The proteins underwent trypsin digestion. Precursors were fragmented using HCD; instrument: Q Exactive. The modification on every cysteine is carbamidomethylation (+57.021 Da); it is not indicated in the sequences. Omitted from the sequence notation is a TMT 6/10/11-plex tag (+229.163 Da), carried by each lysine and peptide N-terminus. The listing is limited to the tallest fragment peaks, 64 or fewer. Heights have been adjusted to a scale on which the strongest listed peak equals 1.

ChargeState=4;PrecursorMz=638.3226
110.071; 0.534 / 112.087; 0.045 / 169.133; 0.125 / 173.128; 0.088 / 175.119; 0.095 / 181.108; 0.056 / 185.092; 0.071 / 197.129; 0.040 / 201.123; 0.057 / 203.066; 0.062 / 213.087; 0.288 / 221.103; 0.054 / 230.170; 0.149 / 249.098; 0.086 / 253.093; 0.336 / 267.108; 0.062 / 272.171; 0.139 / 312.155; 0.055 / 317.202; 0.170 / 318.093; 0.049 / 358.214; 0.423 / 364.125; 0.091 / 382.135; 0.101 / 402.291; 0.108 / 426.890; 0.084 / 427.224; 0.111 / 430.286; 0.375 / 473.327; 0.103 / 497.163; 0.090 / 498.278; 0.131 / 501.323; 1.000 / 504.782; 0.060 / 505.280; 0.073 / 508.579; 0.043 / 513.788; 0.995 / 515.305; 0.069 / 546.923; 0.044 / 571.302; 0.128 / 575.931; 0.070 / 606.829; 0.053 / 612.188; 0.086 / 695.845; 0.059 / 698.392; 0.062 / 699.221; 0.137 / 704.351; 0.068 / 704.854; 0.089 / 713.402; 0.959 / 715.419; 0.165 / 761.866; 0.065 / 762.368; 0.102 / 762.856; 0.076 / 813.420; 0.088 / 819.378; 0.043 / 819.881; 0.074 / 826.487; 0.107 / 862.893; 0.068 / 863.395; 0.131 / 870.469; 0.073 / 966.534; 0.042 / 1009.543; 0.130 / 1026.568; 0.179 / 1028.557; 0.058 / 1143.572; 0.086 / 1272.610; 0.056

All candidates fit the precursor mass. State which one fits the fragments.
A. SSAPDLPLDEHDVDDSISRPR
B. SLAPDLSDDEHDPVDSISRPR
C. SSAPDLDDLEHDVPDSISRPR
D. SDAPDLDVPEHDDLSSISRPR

Option B. Counting the matched b and y ions gives 6 for A, 21 for B, 14 for C and 6 for D.

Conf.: high, 99%
Peaks accounted for: {"imm H": 110.071, "imm R-NH3": 112.087, "int PV-CO": 169.133, "int LS-CO": 173.128, "y1": 175.119, "int PD-CO": 185.092, "int PV": 197.129, "int LS": 201.123, "int SD": 203.066, "int PD": 213.087, "cleaved tag": 230.170, "int EH-H2O": 249.098, "int HD": 253.093, "int EH": 267.108, "y2": 272.171, "int DPV": 312.155, "b1": 317.202, "int SDD": 318.093, "y6 2+": 358.214, "int DEH-H2O": 364.125, "int DEH": 382.135, "a2": 402.291, "y11 3+": 426.890, "y11 3+ M+1": 427.224, "b2": 430.286, "a3": 473.327, "int DDEH": 497.163, "y4-NH3": 498.278, "b3": 501.323, "y9-H2O 2+": 504.782, "y9-NH3 2+": 505.280, "y9 2+": 513.788, "y4": 515.305, "y10 2+": 571.302, "y12-NH3 2+": 695.845, "y6-NH3": 698.392, "y12 2+": 704.351, "y12 2+ M+1": 704.854, "b5": 713.402, "y6": 715.419, "y13 2+": 761.866, "y13 2+ M+1": 762.368, "b12 2+": 762.856, "y7-NH3": 813.420, "y14 2+": 819.378, "y14 2+ M+1": 819.881, "b6": 826.487, "y15 2+": 862.893, "y15 2+ M+1": 863.395, "y9-NH3": 1009.543, "y9": 1026.568, "b9": 1143.572, "b10": 1272.610}